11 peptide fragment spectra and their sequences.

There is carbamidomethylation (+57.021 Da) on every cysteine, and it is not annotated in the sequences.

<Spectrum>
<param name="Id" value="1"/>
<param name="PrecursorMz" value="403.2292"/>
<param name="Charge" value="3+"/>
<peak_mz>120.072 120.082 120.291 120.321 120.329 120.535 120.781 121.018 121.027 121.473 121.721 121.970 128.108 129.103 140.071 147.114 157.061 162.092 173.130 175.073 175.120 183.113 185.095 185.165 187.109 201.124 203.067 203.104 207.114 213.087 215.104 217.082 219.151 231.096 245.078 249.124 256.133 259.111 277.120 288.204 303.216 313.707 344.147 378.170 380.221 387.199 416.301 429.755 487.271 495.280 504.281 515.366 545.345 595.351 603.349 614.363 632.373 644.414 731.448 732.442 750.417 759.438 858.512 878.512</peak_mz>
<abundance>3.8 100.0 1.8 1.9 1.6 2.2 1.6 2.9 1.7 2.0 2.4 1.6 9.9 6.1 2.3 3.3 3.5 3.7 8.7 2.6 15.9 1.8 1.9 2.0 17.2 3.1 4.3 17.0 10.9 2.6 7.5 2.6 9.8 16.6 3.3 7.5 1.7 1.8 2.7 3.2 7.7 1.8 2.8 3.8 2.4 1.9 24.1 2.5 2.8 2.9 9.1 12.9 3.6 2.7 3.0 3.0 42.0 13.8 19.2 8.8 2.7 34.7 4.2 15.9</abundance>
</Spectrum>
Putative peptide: VTEFVSELRK [99%]
Identified fragments: y1 = 147.114 | y2 = 303.216 | y3 = 416.301 | y4 = 545.345 | y5 = 632.373 | y6 = 731.448 | y7 = 878.512 | y8++ = 504.281 | b2 = 201.124 | y1-H2O = 129.103 | y5-H2O = 614.363 | y8-H2O++ = 495.280 | b2-H2O = 183.113 | a2 = 173.130 | VS internal = 187.109 | SE internal = 217.082 | EF-CO internal = 249.124 | EF-H2O internal = 259.111 | EF internal = 277.120 | TEF internal = 378.170 | imm. F = 120.082

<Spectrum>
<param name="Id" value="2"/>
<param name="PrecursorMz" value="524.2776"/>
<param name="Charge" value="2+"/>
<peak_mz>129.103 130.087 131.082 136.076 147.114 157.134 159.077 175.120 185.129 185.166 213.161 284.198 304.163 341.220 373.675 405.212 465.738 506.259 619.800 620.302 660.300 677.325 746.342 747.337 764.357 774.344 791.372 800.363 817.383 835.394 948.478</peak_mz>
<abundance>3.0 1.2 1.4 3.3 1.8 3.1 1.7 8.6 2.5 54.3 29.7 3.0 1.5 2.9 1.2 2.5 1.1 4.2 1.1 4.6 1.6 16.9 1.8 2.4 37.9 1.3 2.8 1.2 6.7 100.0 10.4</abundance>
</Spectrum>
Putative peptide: VLASGNTTER [99%]
Identified fragments: y1 = 175.120 | y2 = 304.163 | y3 = 405.212 | y4 = 506.259 | y5 = 620.302 | y6 = 677.325 | y7 = 764.357 | y8 = 835.394 | y9 = 948.478 | b2 = 213.161 | b3 = 284.198 | y6-NH3 = 660.300 | y7-H2O = 746.342 | y7-NH3 = 747.337 | y7-H2O++ = 373.675 | y8-H2O = 817.383 | y9-H2O++ = 465.738 | a2 = 185.166 | AS-CO internal = 131.082 | LA-CO internal = 157.134 | AS internal = 159.077 | LA internal = 185.129

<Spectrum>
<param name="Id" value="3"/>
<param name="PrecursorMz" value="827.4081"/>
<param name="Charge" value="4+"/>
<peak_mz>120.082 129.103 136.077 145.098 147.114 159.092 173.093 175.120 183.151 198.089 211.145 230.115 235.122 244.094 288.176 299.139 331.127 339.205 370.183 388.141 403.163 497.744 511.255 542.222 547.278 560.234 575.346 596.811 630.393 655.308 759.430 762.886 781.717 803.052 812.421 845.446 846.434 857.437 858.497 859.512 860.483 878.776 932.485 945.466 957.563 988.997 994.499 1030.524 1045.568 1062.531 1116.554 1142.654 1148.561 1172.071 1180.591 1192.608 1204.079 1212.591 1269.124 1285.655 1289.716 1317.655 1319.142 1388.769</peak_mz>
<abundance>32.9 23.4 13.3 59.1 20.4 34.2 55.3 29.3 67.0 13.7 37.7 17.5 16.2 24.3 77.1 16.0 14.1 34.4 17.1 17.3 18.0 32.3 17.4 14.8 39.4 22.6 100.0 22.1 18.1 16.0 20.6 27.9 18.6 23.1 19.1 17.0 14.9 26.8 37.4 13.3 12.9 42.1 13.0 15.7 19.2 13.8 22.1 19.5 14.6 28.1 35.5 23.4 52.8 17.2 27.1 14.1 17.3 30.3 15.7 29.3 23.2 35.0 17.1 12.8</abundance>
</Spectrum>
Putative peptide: TAGSAGDIPLQGDFSAEHM[+15.9949]IFGVEGIDPFRR [90%]
Identified fragments: y1 = 175.120 | y4 = 575.346 | y4++ = 288.176 | y7 = 860.483 | y14++ = 845.446 | y16++ = 945.466 | y17++ = 988.997 | y18++ = 1062.531 | y20++ = 1148.561 | y21++ = 1212.591 | y22++ = 1269.124 | y22+++ = 846.434 | y23++ = 1317.655 | y23+++ = 878.776 | b2 = 173.093 | b3 = 230.115 | b7 = 560.234 | y12-NH3 = 1388.769 | y18-CH4SO++ = 1030.524 | y20-CH4SO++ = 1116.554 | y21-CH4SO++ = 1180.591 | y21-NH3++ = 1204.079 | y23-CH4SO++ = 1285.655 | b4-H2O = 299.139 | b7-H2O = 542.222 | b8-H2O = 655.308 | b11-NH3 = 994.499 | a2 = 145.098 | IP-CO internal = 183.151 | IP internal = 211.145 | AGD internal = 244.094 | SAGD internal = 331.127 | PLQ internal = 339.205 | PLQGD internal = 511.255 | imm. F = 120.082

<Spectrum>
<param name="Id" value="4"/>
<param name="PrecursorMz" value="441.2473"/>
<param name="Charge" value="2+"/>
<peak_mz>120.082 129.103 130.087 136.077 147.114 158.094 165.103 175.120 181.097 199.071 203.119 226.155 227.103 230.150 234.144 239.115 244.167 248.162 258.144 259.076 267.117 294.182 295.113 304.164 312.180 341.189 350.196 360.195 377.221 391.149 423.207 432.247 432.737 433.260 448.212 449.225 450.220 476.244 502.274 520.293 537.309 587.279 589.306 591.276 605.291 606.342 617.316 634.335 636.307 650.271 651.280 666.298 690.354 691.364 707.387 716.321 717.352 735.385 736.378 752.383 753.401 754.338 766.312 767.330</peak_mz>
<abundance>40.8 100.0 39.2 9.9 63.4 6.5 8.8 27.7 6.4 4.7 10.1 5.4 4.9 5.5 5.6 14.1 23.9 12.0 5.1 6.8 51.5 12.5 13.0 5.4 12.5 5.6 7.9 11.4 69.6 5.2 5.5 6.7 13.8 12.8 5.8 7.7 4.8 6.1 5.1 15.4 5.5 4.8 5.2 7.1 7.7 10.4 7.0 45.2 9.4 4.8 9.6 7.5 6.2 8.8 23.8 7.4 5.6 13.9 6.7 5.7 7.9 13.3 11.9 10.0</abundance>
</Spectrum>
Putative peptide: RLYSNTK [95%]
Identified fragments: y1 = 147.114 | y2 = 248.162 | b3 = 433.260 | b4 = 520.293 | b5 = 634.335 | b6 = 735.385 | y1-H2O = 129.103 | y1-NH3 = 130.087 | y2-H2O = 230.150 | b5-NH3 = 617.316 | a5 = 606.342 | a6 = 707.387 | prec-H2O++ = 432.247 | prec-NH3++ = 432.737 | imm. Y = 136.077

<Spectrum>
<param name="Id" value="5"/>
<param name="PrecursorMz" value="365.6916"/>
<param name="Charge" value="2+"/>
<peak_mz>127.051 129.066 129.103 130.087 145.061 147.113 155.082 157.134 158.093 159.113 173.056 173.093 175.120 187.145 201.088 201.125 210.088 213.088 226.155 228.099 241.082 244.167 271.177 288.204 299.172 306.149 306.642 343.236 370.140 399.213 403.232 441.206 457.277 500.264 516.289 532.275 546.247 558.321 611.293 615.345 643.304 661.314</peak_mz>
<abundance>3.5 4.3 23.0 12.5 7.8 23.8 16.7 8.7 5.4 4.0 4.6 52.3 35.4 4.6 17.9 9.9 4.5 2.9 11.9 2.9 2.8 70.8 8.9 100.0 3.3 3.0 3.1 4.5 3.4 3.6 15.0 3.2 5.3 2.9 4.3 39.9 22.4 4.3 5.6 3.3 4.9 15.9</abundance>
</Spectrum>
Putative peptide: DGTNVPK [99%]
Identified fragments: y1 = 147.113 | y2 = 244.167 | y3 = 343.236 | y4 = 457.277 | y5 = 558.321 | y6 = 615.345 | b2 = 173.056 | y1-H2O = 129.103 | y1-NH3 = 130.087 | y2-H2O = 226.155 | y6-H2O++ = 299.172 | b4-H2O = 370.140 | a2 = 145.061

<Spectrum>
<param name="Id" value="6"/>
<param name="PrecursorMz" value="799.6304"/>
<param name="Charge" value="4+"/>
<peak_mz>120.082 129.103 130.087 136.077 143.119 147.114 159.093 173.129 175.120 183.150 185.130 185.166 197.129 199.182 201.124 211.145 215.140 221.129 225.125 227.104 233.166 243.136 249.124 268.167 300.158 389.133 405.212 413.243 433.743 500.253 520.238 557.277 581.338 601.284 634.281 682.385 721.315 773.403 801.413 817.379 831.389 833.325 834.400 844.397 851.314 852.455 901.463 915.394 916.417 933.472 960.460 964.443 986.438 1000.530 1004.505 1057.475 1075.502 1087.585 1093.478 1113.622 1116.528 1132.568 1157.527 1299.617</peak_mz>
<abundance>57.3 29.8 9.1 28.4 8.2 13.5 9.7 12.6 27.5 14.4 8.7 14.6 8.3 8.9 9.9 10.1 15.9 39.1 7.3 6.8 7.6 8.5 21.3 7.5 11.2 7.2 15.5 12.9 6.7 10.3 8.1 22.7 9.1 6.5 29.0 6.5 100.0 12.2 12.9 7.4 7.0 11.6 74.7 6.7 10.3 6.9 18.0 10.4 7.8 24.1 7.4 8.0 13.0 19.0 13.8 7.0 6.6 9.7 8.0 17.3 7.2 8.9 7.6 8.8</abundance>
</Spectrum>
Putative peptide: TFASEDEAIELANDSHYGLGAAVISNDTER [90%]
Identified fragments: y1 = 175.120 | y3 = 405.212 | y4 = 520.238 | y5 = 634.281 | y6 = 721.315 | y7 = 834.400 | y8 = 933.472 | y9 = 1004.505 | y11 = 1132.568 | y21++ = 1116.528 | b2 = 249.124 | b9 = 964.443 | b10 = 1093.478 | y7-NH3 = 817.379 | b8-H2O = 833.325 | a2 = 221.129 | IS-CO internal = 173.129 | AI internal = 185.130 | IS internal = 201.124 | IE-CO internal = 215.140 | IE-H2O internal = 225.125 | IE internal = 243.136 | imm. F = 120.082 | imm. Y = 136.077

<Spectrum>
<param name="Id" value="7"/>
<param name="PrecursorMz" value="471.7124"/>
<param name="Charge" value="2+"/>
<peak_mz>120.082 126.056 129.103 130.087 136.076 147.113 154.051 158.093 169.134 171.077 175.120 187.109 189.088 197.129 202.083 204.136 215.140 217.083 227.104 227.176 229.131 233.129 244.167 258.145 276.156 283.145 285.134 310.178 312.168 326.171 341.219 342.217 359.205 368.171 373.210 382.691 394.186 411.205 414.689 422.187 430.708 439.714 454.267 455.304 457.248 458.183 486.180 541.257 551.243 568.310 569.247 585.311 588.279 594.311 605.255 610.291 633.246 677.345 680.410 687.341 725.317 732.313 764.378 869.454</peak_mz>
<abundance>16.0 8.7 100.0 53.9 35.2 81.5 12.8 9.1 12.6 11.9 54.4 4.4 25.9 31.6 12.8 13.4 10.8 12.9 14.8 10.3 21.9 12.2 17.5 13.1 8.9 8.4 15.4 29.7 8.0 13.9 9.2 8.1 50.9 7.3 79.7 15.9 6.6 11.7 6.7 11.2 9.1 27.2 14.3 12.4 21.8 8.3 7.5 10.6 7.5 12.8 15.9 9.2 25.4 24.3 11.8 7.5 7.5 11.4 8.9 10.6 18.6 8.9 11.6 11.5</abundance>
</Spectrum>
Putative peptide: GGSM[+15.9949]HFYK [99%]
Identified fragments: y1 = 147.113 | y2 = 310.178 | y3 = 457.248 | y4 = 594.311 | y6++ = 414.689 | b3 = 202.083 | b5 = 486.180 | b6 = 633.246 | y1-H2O = 129.103 | y1-NH3 = 130.087 | y5-CH4SO = 677.345 | y6-CH4SO = 764.378 | y6-CH4SO++ = 382.691 | b6-CH4SO = 569.247 | b7-CH4SO = 732.313 | a5 = 458.183 | a6 = 605.255 | prec-CH4SO++ = 439.714 | imm. F = 120.082 | imm. Y = 136.076

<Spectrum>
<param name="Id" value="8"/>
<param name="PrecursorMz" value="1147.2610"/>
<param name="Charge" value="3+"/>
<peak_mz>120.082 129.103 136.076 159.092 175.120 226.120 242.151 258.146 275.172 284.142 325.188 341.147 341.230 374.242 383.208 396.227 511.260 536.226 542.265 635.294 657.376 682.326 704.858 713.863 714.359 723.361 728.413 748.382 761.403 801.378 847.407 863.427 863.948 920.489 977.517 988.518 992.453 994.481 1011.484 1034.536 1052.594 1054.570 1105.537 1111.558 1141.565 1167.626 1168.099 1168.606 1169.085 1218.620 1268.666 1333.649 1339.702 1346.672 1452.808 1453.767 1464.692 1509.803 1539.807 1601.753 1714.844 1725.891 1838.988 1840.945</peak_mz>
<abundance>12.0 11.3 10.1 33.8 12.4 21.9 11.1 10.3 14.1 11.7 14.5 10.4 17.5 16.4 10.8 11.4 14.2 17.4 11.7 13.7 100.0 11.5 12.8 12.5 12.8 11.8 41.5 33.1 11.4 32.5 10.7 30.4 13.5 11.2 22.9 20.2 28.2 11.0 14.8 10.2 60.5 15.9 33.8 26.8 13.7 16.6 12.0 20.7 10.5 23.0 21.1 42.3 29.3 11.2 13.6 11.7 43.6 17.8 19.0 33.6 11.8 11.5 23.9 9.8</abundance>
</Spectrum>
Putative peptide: QLAVM[+15.9949]SAFLGPDQAATEQLLATDPQVAPWVQK [90%]
Identified fragments: y2 = 275.172 | y3 = 374.242 | y5 = 657.376 | y6 = 728.413 | y9 = 1052.594 | y10 = 1167.626 | y11 = 1268.666 | y12 = 1339.702 | y13 = 1452.808 | b2 = 242.151 | b9 = 977.517 | b10 = 1034.536 | y1-H2O = 129.103 | y2-NH3 = 258.146 | b5-NH3 = 542.265 | b8-NH3 = 847.407 | PQV internal = 325.188 | PDQ internal = 341.147 | PWV internal = 383.208 | PQVA internal = 396.227 | imm. F = 120.082 | imm. W = 159.092

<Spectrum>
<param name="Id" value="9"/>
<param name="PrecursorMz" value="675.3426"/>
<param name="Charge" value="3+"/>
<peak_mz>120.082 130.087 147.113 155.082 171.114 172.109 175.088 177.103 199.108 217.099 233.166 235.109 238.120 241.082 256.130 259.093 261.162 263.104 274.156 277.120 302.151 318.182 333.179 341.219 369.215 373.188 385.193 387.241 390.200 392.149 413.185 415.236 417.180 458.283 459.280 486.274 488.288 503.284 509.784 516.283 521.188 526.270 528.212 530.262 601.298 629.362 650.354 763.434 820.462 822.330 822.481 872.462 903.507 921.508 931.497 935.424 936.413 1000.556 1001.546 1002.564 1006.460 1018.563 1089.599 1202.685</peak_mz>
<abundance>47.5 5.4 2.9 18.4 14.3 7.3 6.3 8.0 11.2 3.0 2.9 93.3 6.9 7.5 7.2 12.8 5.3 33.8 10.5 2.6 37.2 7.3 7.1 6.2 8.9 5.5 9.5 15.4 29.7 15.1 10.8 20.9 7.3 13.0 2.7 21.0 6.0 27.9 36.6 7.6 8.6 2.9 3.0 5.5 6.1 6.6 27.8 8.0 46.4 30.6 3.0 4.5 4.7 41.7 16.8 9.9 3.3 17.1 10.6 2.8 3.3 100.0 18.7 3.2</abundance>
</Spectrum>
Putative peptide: DFEEPGFLAPTGLFLGGEK [99%]
Identified fragments: y1 = 147.113 | y3 = 333.179 | y4 = 390.200 | y5 = 503.284 | y6 = 650.354 | y7 = 763.434 | y8 = 820.462 | y9 = 921.508 | y10 = 1018.563 | y10++ = 509.784 | y11 = 1089.599 | y12 = 1202.685 | b2 = 263.104 | b3 = 392.149 | b4 = 521.188 | b7 = 822.330 | b8 = 935.424 | b9 = 1006.460 | y1-NH3 = 130.087 | y9-H2O = 903.507 | y10-H2O = 1000.556 | y10-NH3 = 1001.546 | y17-H2O++ = 872.462 | a2 = 235.109 | PG internal = 155.082 | GL internal = 171.114 | PT internal = 199.108 | FL-CO internal = 233.166 | PTG-H2O internal = 238.120 | EE-H2O internal = 241.082 | PTG internal = 256.130 | EE internal = 259.093 | FL internal = 261.162 | FE internal = 277.120 | PGF internal = 302.151 | GFL internal = 318.182 | PTGL internal = 369.215 | PGFL internal = 415.236 | PGFLA internal = 486.274 | PTGLF internal = 516.283 | imm. F = 120.082

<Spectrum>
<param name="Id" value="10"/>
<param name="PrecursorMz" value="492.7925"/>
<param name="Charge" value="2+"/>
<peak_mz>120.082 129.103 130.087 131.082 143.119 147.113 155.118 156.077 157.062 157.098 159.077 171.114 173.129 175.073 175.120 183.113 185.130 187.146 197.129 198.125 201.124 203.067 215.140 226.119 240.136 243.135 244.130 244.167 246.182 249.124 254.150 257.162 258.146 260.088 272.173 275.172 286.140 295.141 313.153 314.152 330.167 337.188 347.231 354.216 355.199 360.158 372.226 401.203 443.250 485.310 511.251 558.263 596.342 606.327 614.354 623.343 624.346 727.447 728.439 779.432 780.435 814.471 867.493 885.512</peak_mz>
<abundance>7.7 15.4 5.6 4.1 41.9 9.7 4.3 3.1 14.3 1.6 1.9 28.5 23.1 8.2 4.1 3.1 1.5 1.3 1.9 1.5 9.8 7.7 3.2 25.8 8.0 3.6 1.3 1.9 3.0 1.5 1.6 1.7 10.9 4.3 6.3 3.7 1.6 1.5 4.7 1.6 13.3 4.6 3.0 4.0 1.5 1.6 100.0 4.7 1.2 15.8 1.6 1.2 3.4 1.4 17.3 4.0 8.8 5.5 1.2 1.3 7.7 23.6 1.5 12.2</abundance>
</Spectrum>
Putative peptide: VASIEIPQK [99%]
Identified fragments: y1 = 147.113 | y2 = 275.172 | y3 = 372.226 | y4 = 485.310 | y5 = 614.354 | y6 = 727.447 | y7 = 814.471 | y8 = 885.512 | b2 = 171.114 | b3 = 258.146 | y1-H2O = 129.103 | y1-NH3 = 130.087 | y2-H2O = 257.162 | y3-H2O = 354.216 | y3-NH3 = 355.199 | y5-H2O = 596.342 | y8-H2O = 867.493 | b3-H2O = 240.136 | a2 = 143.119 | AS-CO internal = 131.082 | AS internal = 159.077 | SI-CO internal = 173.129 | SI-H2O internal = 183.113 | PQ-CO internal = 198.125 | SI internal = 201.124 | IE-CO internal = 215.140 | PQ internal = 226.119 | IE internal = 243.135 | SIE internal = 330.167 | ASIE internal = 401.203 | SIEI internal = 443.250

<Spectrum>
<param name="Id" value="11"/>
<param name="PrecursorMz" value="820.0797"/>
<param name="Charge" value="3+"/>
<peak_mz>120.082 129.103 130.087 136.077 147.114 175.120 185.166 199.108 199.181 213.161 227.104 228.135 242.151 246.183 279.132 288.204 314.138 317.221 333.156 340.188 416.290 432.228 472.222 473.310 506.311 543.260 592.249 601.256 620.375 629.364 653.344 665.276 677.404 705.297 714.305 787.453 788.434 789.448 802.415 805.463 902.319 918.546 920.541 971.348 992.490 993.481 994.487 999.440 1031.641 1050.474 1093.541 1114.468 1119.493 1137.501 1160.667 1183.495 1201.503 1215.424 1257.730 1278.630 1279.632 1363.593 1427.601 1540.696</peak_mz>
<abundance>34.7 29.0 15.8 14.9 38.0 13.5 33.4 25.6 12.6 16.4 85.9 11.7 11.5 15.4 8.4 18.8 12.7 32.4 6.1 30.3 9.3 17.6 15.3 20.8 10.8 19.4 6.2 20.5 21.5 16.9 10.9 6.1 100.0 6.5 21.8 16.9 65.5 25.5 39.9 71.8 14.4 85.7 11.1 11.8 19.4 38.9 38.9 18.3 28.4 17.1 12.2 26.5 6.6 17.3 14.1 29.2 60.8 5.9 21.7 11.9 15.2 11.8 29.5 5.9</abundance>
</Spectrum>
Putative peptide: VLGVHM[+15.9949]CGEDSPEIIQGFGVAVK [99%]
Identified fragments: y1 = 147.114 | y2 = 246.183 | y3 = 317.221 | y4 = 416.290 | y5 = 473.310 | y6 = 620.375 | y7 = 677.404 | y8 = 805.463 | y9 = 918.546 | y10 = 1031.641 | y11 = 1160.667 | y12 = 1257.730 | y12++ = 629.364 | b2 = 213.161 | b5 = 506.311 | b6 = 653.344 | b9 = 999.440 | b10 = 1114.468 | b11 = 1201.503 | b11++ = 601.256 | b13 = 1427.601 | b13++ = 714.305 | b14 = 1540.696 | y1-H2O = 129.103 | y1-NH3 = 130.087 | y8-NH3 = 788.434 | b10-CH4SO = 1050.474 | b11-CH4SO = 1137.501 | b11-H2O = 1183.495 | b11-H2O++ = 592.249 | b13-H2O++ = 705.297 | a2 = 185.166 | PE-CO internal = 199.108 | PE internal = 227.104 | GVA internal = 228.135 | IQ internal = 242.151 | SPE internal = 314.138 | QGF internal = 333.156 | PEI internal = 340.188 | imm. F = 120.082

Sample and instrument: Species of origin: Arabidopsis thaliana. Soluble proteins from ground 6 DAS seedlings in HEPES buffer, short SDS-PAGE, in-gel trypsin digestion; nanoLC on a 40 cm C18 column, 60 min gradient, Q Exactive HF DDA (top 30). The proteins had been digested by trypsin.